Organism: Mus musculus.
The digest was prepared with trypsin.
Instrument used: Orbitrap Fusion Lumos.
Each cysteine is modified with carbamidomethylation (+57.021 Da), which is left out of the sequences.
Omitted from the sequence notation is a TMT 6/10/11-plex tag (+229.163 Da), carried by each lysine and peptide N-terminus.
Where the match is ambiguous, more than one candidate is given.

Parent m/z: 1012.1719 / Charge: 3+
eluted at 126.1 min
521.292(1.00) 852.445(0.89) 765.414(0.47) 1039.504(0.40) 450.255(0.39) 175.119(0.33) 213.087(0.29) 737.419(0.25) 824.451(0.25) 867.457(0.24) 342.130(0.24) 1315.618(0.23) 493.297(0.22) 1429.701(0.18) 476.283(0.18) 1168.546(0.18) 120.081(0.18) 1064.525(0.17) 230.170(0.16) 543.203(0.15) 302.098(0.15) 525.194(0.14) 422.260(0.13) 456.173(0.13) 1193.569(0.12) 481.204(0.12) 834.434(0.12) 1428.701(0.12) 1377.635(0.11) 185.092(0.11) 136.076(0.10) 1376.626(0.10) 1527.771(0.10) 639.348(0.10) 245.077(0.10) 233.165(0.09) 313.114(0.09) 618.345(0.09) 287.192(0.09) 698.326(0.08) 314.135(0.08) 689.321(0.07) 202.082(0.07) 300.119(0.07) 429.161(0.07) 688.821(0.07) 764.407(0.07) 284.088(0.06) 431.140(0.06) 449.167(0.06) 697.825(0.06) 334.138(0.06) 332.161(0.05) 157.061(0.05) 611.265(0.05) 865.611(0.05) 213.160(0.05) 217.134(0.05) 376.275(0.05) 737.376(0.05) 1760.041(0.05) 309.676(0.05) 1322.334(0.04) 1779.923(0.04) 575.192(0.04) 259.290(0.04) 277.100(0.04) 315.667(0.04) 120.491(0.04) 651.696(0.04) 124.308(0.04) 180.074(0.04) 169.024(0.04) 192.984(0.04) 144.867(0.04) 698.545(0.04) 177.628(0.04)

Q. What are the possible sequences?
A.
1) GYAPFSPDENSLVLFEGDEVYSTIR	99%

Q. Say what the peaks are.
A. 175.12 (y(1)), 476.28 (y(4)), 639.35 (y(5)), 867.46 (y(7)), 1039.50 (y(9)), 1168.55 (y(10)), 1315.62 (y(11)), 1428.70 (y(12)), 1527.77 (y(13)), 287.19 (b(1)), 450.26 (b(2)), 521.29 (b(3)), 618.35 (b(4)), 765.41 (b(5)), 852.45 (b(6)), 1064.53 (b(8)), 1193.57 (b(9)), 834.43 (b(6)-18), 1376.63 (b(11)-18), 422.26 (a(2)), 493.30 (a(3)), 737.42 (a(5)), 824.45 (a(6)), 185.09 (SP internal), 202.08 (NS internal), 213.09 (PD internal), 213.16 (LV internal), 245.08 (DE internal), 284.09 (EGD-18 internal), 300.12 (SPD internal), 302.10 (EGD internal), 332.16 (YAP internal), 334.14 (FEG internal), 342.13 (PDE internal), 429.16 (SPDE internal), 431.14 (EGDE internal), 449.17 (FEGD internal), 456.17 (PDEN internal), 543.20 (PDENS internal), 120.08 (F immonium), 136.08 (Y immonium), 230.17 (whole tag), 1377.64 (b(11)-18+i), 1429.70 (y(12)+i)